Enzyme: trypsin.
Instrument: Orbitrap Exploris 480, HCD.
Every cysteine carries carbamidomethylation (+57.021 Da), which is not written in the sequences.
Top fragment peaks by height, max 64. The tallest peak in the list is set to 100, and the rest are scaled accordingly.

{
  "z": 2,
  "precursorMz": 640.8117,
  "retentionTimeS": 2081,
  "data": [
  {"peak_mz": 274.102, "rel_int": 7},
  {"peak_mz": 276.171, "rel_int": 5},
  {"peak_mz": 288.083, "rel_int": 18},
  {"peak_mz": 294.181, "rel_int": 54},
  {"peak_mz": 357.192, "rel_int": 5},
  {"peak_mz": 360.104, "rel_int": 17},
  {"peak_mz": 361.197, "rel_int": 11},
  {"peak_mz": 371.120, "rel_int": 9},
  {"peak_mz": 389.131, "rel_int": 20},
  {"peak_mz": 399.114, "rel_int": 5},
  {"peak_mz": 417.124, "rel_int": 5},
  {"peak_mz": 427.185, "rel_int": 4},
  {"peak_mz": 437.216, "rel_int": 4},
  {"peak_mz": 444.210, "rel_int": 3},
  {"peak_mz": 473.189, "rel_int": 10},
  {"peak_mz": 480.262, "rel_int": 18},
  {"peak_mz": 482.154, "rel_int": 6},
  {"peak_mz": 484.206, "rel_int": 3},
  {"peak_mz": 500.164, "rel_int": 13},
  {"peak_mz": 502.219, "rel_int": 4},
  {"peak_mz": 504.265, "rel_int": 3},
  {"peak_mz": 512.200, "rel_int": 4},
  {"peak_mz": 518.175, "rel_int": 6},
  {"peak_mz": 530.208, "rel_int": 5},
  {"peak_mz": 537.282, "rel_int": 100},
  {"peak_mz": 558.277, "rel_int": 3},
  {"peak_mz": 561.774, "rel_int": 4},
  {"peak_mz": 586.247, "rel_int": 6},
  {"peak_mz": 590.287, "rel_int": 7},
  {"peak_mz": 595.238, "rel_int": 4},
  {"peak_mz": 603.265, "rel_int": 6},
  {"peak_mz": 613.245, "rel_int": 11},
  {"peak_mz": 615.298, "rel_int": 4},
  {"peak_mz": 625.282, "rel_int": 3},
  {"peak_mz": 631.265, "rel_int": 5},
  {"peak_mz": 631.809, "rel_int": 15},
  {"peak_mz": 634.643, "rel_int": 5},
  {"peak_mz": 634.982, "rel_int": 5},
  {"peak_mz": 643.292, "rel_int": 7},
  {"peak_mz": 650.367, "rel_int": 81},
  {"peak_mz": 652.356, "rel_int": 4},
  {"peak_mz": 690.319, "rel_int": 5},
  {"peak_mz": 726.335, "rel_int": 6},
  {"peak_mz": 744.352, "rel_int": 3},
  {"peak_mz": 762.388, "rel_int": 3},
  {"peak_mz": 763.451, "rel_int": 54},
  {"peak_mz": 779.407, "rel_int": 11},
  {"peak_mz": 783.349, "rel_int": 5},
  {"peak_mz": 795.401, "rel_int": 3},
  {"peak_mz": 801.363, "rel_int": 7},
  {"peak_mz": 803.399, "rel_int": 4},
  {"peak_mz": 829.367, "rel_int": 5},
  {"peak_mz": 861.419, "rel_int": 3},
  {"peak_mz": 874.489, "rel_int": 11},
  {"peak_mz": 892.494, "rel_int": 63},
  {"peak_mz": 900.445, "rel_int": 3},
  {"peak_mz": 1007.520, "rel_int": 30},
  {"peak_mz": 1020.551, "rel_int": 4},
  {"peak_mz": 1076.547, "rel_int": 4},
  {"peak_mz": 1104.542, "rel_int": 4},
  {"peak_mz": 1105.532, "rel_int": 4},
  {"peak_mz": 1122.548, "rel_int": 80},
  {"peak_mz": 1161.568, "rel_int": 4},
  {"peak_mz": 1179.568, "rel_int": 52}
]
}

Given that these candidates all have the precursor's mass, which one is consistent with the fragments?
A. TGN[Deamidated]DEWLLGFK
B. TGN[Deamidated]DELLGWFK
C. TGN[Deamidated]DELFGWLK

The answer is TGN[Deamidated]DELLGWFK, option B. Count of matched b and y ions: 12 for A, 16 for B and 13 for C.

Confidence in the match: 99%
Peak assignments: 537.282 -> y4+; 650.367 -> y5+; 1122.548 -> y9+; 892.494 -> y7+; 763.451 -> y6+; 294.181 -> y2+; 1179.568 -> y10+; 1007.520 -> y8+; 389.131 -> b4+; 480.262 -> y3+; 288.083 -> internal-GN[Deamidated]D; 360.104 -> internal-N[Deamidated]DE; 631.809 -> p-H2O++; 500.164 -> b5-H2O+; 874.489 -> y7-H2O+; 613.245 -> b6-H2O+; 473.189 -> internal-N[Deamidated]DEL; 371.120 -> b4-H2O+; 274.102 -> b3+; 590.287 -> y10++; 801.363 -> b8+; 518.175 -> b5+; 726.335 -> b7-H2O+; 417.124 -> internal-GN[Deamidated]DE; 276.171 -> y2-H2O+; 783.349 -> b8-H2O+; 357.192 -> internal-LGW; 561.774 -> y9++; 1104.542 -> y9-H2O+; 1161.568 -> y10-H2O+; 504.265 -> y8++